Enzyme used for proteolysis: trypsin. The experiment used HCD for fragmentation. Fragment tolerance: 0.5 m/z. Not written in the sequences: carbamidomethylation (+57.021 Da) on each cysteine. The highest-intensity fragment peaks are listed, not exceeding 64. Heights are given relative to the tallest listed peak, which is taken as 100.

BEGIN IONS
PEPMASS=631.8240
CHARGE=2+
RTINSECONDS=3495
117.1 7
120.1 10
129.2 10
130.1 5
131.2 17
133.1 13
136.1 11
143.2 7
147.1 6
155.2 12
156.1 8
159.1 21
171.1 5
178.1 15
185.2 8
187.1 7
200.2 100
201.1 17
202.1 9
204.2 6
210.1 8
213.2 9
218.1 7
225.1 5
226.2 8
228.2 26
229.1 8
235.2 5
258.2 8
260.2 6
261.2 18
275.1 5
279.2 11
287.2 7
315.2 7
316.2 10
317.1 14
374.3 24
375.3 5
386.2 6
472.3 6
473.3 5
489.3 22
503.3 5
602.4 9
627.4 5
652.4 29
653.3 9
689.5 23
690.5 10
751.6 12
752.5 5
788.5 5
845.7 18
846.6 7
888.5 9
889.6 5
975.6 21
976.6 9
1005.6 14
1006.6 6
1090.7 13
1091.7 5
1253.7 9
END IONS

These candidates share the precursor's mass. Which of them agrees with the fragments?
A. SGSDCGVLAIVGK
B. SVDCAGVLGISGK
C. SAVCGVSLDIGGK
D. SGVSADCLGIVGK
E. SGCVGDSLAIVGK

It's C: SAVCGVSLDIGGK.

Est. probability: 99%
Annotated peaks: {"129.2": "y1-H2O+", "131.2": "a2+", "147.1": "y1+", "159.1": "b2+", "187.1": "y2-NH3+", "204.2": "y2+", "258.2": "b3+", "261.2": "y3+", "374.3": "y4+", "375.3": "y4+ isotope", "472.3": "y5-NH3+", "489.3": "y5+", "503.3": "y10++", "602.4": "y6+", "689.5": "y7+", "690.5": "y7+ isotope", "788.5": "y8+", "1005.6": "y10+", "1006.6": "y10+ isotope"}